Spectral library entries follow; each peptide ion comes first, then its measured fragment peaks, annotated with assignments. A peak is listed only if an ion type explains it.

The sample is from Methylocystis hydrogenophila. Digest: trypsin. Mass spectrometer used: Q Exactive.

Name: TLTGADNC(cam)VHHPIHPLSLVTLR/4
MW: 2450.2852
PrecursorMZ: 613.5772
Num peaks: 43
175.119 9 y1
183.149 10 int(PI-CO)
185.166 1 int(LV-CO)
187.144 100 a2
197.130 3 b2-H2O
201.125 3 int(LS)
211.144 6 int(PI)
213.161 3 int(LV)
215.139 23 b2
230.115 1 int(TGA)
235.120 4 int(HP)
275.124 5 int(HH)
288.204 2 y2
345.142 2 int(TGAD)
348.203 5 int(HPI)
389.253 4 y3
449.789 15 y8^2+
488.324 5 y4
509.313 7 y9-H2O^2+
518.319 12 y9^2+
601.404 5 y5
623.388 14 y11^2+
631.680 7 y16^3+
670.023 5 y17^3+
682.911 7 y12-H2O^2+
688.436 33 y6
691.914 10 y12^2+
693.702 8 y18^3+
712.708 13 y19^3+
746.391 31 y20^3+
760.451 6 y13^2+
760.948 6 y13^2+ isotope
768.369 3 b14-H2O^2+
801.524 10 y7
809.990 3 y14^2+
810.489 3 y14^2+ isotope
890.005 4 y15^2+
898.573 55 y8
947.029 4 y16^2+
1004.546 4 y17^2+
1035.633 7 y9
1148.725 3 y10
1245.768 16 y11
Confidence: very strong, 99%

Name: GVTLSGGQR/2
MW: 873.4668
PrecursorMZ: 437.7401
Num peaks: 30
72.081 26 imm V
74.061 16 imm T
84.045 5 imm Q-NH3
86.097 46 imm L/I
101.071 9 imm Q
112.087 2 imm R-NH3
129.102 93 a2
157.097 34 b2
158.092 3 y1-NH3
173.129 5 int(VT-CO)
175.119 19 y1
187.144 56 int(TL-CO)
197.128 1 int(TL-H2O)
201.123 6 int(VT)
215.139 18 int(TL)
240.134 23 b3-H2O
258.145 23 b3
300.165 1 y6-H2O^2+
302.170 1 int(TLS)
330.140 2 int(SGGQ)
350.691 10 y7-H2O^2+
353.217 5 b4-H2O
360.198 6 y3
417.220 31 y4
428.738 4 parent-H2O^2+
486.243 2 y5-H2O
487.224 4 y5-NH3
504.252 100 y5
617.335 29 y6
718.384 37 y7
Confidence: very strong, 99%

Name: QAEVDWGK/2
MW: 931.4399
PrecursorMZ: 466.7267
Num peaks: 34
72.081 93 imm V
84.045 33 imm E-H2O
84.081 42 imm K-NH3
88.040 2 imm D
101.071 26 a1
101.108 6 imm K
102.055 50 imm E
129.102 64 y1-H2O
130.086 19 y1-NH3
147.113 48 y1
159.092 18 imm W
172.108 19 a2
173.092 8 int(AE-CO)
182.092 24 b2-H2O
183.077 36 b2-NH3
186.123 12 y2-H2O
187.108 5 y2-NH3
200.103 11 b2
201.088 6 int(AE)
204.134 72 y2
302.114 4 int(DW)
311.135 14 b3-H2O
312.119 22 b3-NH3
329.145 6 b3
373.187 5 y3-NH3
390.213 69 y3
457.722 100 parent-H2O^2+
505.241 60 y4
525.230 38 b5-H2O
604.309 37 y5
715.338 17 y6-H2O
733.351 25 y6
768.329 5 b7-H2O
804.388 7 y7
Confidence: very strong, 99%

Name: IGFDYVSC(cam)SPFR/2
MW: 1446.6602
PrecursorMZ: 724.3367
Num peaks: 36
120.081 74 imm F
136.076 24 imm Y
143.118 5 a2
169.097 4 int(VS-H2O)
171.113 17 b2
175.119 11 y1
177.102 6 int(GF-CO)
187.108 2 int(VS)
205.097 5 int(GF)
235.108 4 int(FD-CO)
235.144 6 int(YV-CO)
251.102 4 int(DY-CO)
263.103 11 int(FD)
263.139 4 int(YV)
279.098 5 int(DY)
318.182 5 b3
320.124 18 int(GFD)
378.166 4 int(DYV)
402.214 5 y3-NH3
415.198 2 b4-H2O
419.241 10 y3
426.166 9 int(FDY)
433.208 18 b4
483.189 8 int(GFDY)
489.245 2 y4-NH3
506.273 12 y4
568.277 8 a5
596.272 5 b5
666.302 19 y5
735.326 2 y6-H2O
753.335 100 y6
852.403 63 y7
1015.467 37 y8
1130.494 37 y9
1277.569 7 y10
1334.586 26 y11
Confidence: very strong, 99%

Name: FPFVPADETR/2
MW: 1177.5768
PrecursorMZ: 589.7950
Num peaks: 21
84.045 2 imm E-H2O
102.055 3 imm E
120.081 49 imm F
175.119 8 y1
217.134 29 a2
245.128 48 b2
276.166 9 y2
344.197 16 int(PFV)
344.667 9 y6^2+
374.187 1 b3-H2O
392.197 21 b3
405.211 6 y3
463.270 12 a4
491.265 8 b4
516.261 6 y9^2+
520.235 2 y4
671.302 2 y6-NH3
688.326 100 y6
787.394 17 y7
934.463 26 y8
1031.519 4 y9
Confidence: very strong, 99%